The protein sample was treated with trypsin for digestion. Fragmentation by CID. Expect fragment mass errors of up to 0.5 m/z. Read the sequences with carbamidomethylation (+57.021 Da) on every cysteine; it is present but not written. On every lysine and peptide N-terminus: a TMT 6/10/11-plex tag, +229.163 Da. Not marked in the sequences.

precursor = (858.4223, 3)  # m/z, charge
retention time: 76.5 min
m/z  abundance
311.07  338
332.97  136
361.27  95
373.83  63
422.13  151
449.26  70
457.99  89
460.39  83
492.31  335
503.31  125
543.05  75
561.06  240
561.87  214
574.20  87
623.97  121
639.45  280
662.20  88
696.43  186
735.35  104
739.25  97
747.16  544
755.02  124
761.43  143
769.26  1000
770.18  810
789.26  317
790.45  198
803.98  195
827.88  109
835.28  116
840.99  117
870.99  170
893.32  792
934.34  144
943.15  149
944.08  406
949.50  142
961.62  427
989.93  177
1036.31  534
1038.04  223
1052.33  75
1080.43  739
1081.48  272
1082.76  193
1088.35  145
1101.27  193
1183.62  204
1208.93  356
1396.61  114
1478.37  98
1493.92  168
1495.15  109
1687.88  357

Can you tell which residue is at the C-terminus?
Arginine (R).

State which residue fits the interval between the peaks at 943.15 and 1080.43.
The gap comes to 137.28. The residue that fits is histidine (H), residue mass 137.06.

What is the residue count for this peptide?
The peptide has 21 residues.

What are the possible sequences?
MSIPMPGHPVNFSDVTMEQAR
Probability correct: 99%

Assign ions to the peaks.
332.97 a1, 361.27 b1, 373.83 y3, 503.31 y4, 543.05 b3-18, 561.06 b3, 735.35 y6, 747.16 y13^2+, 769.26 b12^2+, 789.26 b5, 790.45 b5 isotope, 803.98 b13-18^2+, 835.28 y15-18^2+, 893.32 y16^2+, 943.15 b7, 949.50 y8 or y17-18^2+, 961.62 b16-18^2+, 1036.31 y9, 1052.33 a8, 1080.43 b8, 1081.48 b8 isotope, 1183.62 y10, 1396.61 y12, 1687.88 y15

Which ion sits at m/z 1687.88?
That's y15 at m/z 1687.88, in other words the last 15 residues (GHPVNFSDVTMEQAR), charge 1+.

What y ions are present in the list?
y3, y4, y6, y9, y10, y12, y13, y15 and y16.

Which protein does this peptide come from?
Ubiquitin-like modifier-activating enzyme ATG7 (Atg7, Q9D906, Mus musculus), residues 431 to 451.

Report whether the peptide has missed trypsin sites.
No, none.